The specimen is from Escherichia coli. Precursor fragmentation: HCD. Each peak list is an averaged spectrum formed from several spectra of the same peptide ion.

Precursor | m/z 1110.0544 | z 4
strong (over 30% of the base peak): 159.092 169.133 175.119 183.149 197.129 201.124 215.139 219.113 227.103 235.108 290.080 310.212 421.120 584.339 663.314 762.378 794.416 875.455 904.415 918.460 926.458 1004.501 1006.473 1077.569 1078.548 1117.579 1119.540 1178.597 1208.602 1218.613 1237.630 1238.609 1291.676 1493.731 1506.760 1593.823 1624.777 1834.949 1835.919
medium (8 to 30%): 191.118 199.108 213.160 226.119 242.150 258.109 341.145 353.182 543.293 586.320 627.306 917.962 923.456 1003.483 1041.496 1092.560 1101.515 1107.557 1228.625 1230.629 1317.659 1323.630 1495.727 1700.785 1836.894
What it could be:
- GDKLAVVSTAN[Deamidated]QDSPLM[Oxidation]GEAISGASGFPILGLDVWEHAYYLK (confidence 60%)
What each peak is: {"159.09": "Imm-W", "199.11": "b4-NH3++", "258.11": "internal-GEA", "584.34": "b6", "586.32": "y4", "794.42": "y6", "923.46": "y7", "1208.60": "y9", "1323.63": "y10", "1493.73": "y12"}